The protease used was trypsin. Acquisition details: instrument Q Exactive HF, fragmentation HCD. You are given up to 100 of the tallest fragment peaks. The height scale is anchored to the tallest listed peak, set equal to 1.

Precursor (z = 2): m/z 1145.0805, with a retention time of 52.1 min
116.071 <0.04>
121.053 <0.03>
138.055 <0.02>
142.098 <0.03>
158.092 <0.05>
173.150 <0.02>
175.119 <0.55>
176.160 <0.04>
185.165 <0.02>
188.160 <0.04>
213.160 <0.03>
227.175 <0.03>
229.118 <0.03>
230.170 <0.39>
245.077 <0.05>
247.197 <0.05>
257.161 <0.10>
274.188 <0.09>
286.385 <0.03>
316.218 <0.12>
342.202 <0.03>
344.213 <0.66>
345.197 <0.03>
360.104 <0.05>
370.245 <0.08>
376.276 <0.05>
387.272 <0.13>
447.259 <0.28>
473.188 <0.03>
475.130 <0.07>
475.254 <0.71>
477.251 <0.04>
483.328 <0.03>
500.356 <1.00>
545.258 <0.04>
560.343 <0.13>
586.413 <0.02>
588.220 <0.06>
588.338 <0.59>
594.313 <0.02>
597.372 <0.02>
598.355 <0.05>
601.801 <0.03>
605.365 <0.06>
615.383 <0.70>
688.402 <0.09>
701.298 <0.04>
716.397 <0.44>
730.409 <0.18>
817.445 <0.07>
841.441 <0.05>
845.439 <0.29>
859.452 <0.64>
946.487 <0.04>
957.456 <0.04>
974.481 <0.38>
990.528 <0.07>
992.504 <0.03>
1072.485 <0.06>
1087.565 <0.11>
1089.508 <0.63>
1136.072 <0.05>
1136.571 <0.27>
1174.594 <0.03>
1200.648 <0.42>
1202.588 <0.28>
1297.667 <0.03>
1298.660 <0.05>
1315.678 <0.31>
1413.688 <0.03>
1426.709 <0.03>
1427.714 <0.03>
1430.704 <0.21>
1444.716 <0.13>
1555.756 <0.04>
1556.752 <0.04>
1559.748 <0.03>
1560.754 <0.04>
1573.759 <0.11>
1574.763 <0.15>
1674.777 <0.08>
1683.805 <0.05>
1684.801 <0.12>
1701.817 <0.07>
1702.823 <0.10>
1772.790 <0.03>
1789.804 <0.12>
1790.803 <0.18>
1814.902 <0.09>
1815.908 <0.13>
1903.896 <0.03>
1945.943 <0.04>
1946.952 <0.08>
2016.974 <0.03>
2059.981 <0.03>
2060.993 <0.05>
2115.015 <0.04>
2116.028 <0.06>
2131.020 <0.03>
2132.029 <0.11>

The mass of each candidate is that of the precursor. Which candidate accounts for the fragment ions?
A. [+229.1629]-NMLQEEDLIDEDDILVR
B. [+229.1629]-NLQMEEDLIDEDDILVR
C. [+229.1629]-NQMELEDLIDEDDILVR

Answer: A
The counts of b and y ions that match are 27 for A, 24 for B and 22 for C.

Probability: 99%
Peak assignments: [(158.09, "y1-NH3"), (175.12, "y1"), (185.17, "int LV-CO"), (213.16, "int LV"), (227.18, "int LI"), (229.12, "int DL"), (230.17, "intact tag"), (245.08, "int ED"), (257.16, "y2-NH3"), (274.19, "y2"), (316.22, "a1"), (342.20, "int DLI"), (344.21, "b1"), (360.10, "int DED"), (370.25, "y3-NH3"), (387.27, "y3"), (447.26, "a2"), (473.19, "int IDED"), (475.13, "int DEDD"), (475.25, "b2"), (483.33, "y4-NH3"), (500.36, "y4"), (560.34, "a3"), (588.34, "b3"), (597.37, "y5-H2O"), (598.36, "y5-NH3"), (615.38, "y5"), (688.40, "a4"), (716.40, "b4"), (730.41, "y6"), (817.45, "a5"), (841.44, "y7-H2O"), (845.44, "b5"), (859.45, "y7"), (946.49, "a6"), (957.46, "b6-NH3"), (974.48, "b6"), (1072.49, "b7-NH3"), (1087.57, "y9"), (1089.51, "b7"), (1136.07, "parent-H2O++"), (1136.57, "parent-NH3++"), (1174.59, "a8"), (1200.65, "y10"), (1202.59, "b8"), (1297.67, "b9-H2O"), (1298.66, "b9-NH3"), (1315.68, "b9"), (1413.69, "b10-NH3"), (1426.71, "y12-H2O"), (1427.71, "y12-H2O iso1"), (1430.70, "b10"), (1444.72, "y12"), (1555.76, "y13-H2O"), (1556.75, "y13-H2O iso1"), (1559.75, "b11"), (1560.75, "b11 iso1"), (1573.76, "y13"), (1574.76, "y13 iso1"), (1674.78, "b12"), (1683.81, "y14-H2O"), (1684.80, "y14-NH3"), (1701.82, "y14"), (1702.82, "y14 iso1"), (1789.80, "b13"), (1790.80, "b13 iso1"), (1814.90, "y15"), (1815.91, "y15 iso1"), (1945.94, "y16"), (1946.95, "y16 iso1")]